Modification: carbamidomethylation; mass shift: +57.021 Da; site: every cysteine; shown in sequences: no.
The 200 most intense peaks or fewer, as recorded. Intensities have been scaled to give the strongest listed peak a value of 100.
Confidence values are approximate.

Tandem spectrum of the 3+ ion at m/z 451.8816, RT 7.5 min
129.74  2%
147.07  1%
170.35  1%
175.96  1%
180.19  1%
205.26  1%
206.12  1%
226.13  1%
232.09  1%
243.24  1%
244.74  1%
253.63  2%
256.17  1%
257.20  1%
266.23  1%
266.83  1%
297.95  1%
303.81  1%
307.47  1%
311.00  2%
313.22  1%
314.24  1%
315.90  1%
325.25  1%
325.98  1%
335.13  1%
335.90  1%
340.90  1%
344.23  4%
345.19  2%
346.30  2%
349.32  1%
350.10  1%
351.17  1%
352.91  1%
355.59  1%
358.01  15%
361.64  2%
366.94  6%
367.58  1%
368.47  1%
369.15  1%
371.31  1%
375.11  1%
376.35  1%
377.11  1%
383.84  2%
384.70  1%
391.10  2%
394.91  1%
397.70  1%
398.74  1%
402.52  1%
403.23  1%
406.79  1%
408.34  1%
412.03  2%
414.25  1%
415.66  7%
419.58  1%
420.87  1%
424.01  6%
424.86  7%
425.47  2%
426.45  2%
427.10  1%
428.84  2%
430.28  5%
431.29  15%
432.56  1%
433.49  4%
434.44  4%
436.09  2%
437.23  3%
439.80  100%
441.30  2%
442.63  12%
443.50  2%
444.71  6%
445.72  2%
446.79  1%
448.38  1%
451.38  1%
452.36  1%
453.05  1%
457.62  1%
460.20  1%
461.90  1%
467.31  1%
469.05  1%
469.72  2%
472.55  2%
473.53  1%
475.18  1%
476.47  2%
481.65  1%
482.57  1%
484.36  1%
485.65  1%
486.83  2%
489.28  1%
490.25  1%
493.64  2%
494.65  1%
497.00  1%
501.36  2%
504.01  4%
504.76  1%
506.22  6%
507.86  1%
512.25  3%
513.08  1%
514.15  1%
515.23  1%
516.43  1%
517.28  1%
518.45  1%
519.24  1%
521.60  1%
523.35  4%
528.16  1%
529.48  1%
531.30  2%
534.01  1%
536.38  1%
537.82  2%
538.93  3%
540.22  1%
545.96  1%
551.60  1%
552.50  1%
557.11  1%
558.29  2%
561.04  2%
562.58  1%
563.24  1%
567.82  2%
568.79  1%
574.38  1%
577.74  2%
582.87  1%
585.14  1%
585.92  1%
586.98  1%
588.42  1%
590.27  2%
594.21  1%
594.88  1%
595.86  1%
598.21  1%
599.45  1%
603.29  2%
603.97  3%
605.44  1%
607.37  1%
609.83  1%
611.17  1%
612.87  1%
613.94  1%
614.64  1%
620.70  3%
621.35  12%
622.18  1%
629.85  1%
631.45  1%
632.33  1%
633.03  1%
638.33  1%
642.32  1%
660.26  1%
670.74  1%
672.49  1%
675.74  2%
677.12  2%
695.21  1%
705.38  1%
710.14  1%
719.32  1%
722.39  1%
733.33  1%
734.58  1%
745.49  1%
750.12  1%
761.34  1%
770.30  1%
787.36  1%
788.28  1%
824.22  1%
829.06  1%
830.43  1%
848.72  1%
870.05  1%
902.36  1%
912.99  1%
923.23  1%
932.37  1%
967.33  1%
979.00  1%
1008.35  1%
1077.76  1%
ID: KAIAM(ox)TTDCNGR [secure]
Modifications: oxidation on M5
Precursor mass error: +3.9 ppm
Matched intensity: 14%
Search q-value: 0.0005
From protein: Phosphoribosylformylglycinamidine synthase subunit PurL (purL, A0A2T5IIH5)
Precursor neutral mass: 1352.623 Da
Peak labels:
346.30,y3 +NGR
506.22,y4 +C
621.35,y5 +D
361.64,y6(2+) +T
531.30,b5
424.86,b8(2+) +TTD
590.27,b11(2+) +CNG
512.25,y9-18(2+)
358.01,b7-18(2+)
622.18,y5 13C

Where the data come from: Sample: Trichococcus patagoniensis. Sample details: strain: DSM 18806T; material: cells; treatment: growth at 30 °C; extract: French press lysate, in-gel tryptic digest; fraction: gel slice a. The digest was prepared with trypsin. Acquisition: CID on LTQ Orbitrap. Fragment tolerance: 0.5 m/z.